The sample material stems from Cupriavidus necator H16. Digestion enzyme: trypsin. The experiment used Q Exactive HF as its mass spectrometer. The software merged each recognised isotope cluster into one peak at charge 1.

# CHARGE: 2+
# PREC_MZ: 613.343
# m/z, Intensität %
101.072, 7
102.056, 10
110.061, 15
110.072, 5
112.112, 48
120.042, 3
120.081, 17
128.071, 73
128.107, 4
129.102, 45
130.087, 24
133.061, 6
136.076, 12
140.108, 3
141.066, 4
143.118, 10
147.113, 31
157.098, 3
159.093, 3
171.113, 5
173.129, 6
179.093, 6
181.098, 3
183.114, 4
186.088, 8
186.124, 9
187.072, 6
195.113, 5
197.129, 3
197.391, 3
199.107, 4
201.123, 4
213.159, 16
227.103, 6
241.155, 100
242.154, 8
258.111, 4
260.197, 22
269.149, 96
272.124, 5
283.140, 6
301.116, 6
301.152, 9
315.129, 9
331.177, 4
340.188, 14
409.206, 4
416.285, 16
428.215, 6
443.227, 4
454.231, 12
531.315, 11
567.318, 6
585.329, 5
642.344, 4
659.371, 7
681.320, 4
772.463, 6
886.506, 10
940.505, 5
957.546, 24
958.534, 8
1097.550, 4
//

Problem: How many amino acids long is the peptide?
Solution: It contains 11 residues.

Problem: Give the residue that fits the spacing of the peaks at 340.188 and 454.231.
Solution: gap=114.043; residue=asparagine (N); residue mass=114.043

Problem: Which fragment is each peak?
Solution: 101.072 is imm Q, 102.056 is imm E, 112.112 is a1, 129.102 is y1-H2O, 130.087 is y1-NH3, 140.108 is b1, 147.113 is y1, 157.098 is internal GV, 186.088 is internal AN, 213.159 is internal VL, 241.155 is a2, 260.197 is y2, 269.149 is b2, 272.124 is internal DGV, 301.116 is internal QDG, 315.129 is internal EAN, 340.188 is b3, 416.285 is y4, 428.215 is internal EANL, 454.231 is b4, 531.315 is y5, 567.318 is b5, 642.344 is y6-NH3, 659.371 is y6, 772.463 is y7, 886.506 is y8, 940.505 is y9-NH3, 957.546 is y9

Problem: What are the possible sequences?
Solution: (+26)-IEANLQDGVLK
How sure: 85%

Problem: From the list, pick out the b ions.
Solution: b1, b2, b3, b4 and b5.

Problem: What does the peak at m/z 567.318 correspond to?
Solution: That peak, m/z 567.318, is b5: the first 5 residues (IEANL), charge 1+.

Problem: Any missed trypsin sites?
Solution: Count: 0.